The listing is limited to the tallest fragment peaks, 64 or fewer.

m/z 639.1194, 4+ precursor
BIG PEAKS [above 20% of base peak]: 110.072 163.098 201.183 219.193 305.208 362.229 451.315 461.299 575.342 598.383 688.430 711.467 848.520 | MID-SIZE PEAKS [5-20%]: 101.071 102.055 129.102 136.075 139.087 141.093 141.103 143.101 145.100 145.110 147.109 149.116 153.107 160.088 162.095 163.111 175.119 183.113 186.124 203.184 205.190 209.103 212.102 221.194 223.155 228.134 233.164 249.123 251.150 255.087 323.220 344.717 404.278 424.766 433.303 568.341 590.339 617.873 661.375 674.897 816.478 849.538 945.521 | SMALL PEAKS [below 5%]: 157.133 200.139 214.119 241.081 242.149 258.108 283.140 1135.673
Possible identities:
1. [iTRAQ8plex]-GVNLQEFLNVTSVHLFK[iTRAQ8plex] [0.99]
Modifications: an iTRAQ 8-plex tag on the N-terminus and an iTRAQ 8-plex tag on K17; Theoretical neutral mass: 2552.4576 Da; Mass error: -3.6 ppm; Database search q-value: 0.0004; Protein's organism: Homo sapiens; Precursor neutral mass: 2552.448 Da; Residues the ladder does not order: F7-L8, T11-V13
Labelled peaks: {"Q immonium": 101.071, "E immonium": 102.055, "H immonium": 110.072, "int VN-CO": 186.124, "int NL-CO": 200.139, "int VN": 214.119, "int HL-CO": 223.155, "int NL": 228.134, "int LQ": 242.149, "int HL": 251.150, "int QE": 258.108, "b1": 362.229, "y4^2": 424.766, "a2": 433.303, "y1": 451.315, "b2": 461.299, "y7^2": 568.341, "b3": 575.342, "y2": 598.383, "y8^2": 617.873, "y9^2": 674.897, "b4": 688.430, "y3": 711.467, "b5": 816.478, "y4": 848.520, "b6": 945.521, "y7": 1135.673}

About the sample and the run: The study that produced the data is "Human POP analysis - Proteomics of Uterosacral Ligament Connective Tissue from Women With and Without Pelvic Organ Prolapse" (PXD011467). Species: Homo sapiens. Sample details: material: uterosacral ligament connective tissue. Digest: trypsin. The mass spectrometer used for acquisition was Q Exactive.